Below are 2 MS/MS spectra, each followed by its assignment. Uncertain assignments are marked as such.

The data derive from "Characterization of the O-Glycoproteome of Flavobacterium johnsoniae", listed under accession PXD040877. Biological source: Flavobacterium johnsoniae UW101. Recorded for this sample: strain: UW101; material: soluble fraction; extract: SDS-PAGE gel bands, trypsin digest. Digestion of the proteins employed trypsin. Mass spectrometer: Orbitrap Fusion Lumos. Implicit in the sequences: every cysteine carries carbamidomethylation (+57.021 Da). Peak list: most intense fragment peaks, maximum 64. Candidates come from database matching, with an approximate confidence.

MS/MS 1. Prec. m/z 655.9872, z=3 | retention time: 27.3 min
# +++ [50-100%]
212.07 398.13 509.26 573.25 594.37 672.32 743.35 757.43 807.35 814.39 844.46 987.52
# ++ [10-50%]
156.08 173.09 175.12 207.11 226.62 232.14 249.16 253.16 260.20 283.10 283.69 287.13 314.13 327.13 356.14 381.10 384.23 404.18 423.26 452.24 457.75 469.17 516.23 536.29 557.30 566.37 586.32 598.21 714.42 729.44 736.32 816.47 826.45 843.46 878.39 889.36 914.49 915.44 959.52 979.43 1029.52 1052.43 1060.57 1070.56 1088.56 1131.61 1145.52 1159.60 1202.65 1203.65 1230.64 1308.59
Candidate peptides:
1. LRNPIYSE[Methyl]TAAYGHM[Oxidation]GR, fair, 80%
2. LRNPIYSE[Methyl]TAAYGH[Oxidation]MGR, speculative, 10%
These differ only in where the modification sits.
Organism: Flavobacterium johnsoniae | Precursor neutral mass: 1964.940 Da
Fragment assignments, assuming the first: internal TA at 173.09; y1 at 175.12; y2 at 232.14; b2-NH3 at 253.16; y5++ at 287.13; b3 at 384.23; y7++ at 404.18; y4-CH4SO at 452.24; y5-CH4SO at 509.26; y4 at 516.23; a5 at 566.37; y5 at 573.25; b5 at 594.37; y6-CH4SO at 672.32; a6 at 729.44; y6 at 736.32; y7-CH4SO at 743.35; b6 at 757.43; y7 at 807.35; y8-CH4SO at 814.39; a7 at 816.47; b7-H2O at 826.45; b7 at 844.46; y8 at 878.39; y9-CH4SO at 915.44; a8 at 959.52; y9 at 979.43; b8 at 987.52; a9 at 1060.57; b9-H2O at 1070.56; b9 at 1088.56; a10 at 1131.61; y11-CH4SO at 1145.52; b10 at 1159.60; a11 at 1202.65; a11 13C at 1203.65; b11 at 1230.64; y12-CH4SO at 1308.59

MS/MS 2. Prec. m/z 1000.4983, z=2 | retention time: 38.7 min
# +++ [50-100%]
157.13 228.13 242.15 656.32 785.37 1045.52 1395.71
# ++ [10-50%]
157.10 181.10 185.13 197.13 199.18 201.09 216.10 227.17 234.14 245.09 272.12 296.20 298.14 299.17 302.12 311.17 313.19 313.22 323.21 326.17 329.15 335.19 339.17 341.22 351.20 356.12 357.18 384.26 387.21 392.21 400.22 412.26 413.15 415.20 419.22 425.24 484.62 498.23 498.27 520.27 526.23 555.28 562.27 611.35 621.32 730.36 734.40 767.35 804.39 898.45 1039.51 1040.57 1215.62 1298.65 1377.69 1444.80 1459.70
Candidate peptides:
1. AIGVAEPM[Oxidation]GIFIETYGTSK, good, 95%
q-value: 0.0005 | Organism: Flavobacterium johnsoniae | Precursor neutral mass: 1998.982 Da
Fragment assignments: internal GV at 157.10; a2 at 157.13; b2 at 185.13; internal AE at 201.09; internal GVA at 228.13; y2 at 234.14; b3 at 242.15; internal PM[Oxidation] at 245.09; internal AEP at 298.14; internal PM[Oxidation]G at 302.12; a4 at 313.22; b4-H2O at 323.21; y3 at 335.19; b4 at 341.22; internal GVAE at 357.18; a5 at 384.26; y4 at 392.21; b5 at 412.26; internal PM[Oxidation]GI at 415.20; y5 at 555.28; internal PM[Oxidation]GIF at 562.27; y6 at 656.32; y13++ at 730.36; y7-H2O at 767.35; y7 at 785.37; y8 at 898.45; y9 at 1045.52; y11 at 1215.62; y13-CH4SO at 1395.71; y13 at 1459.70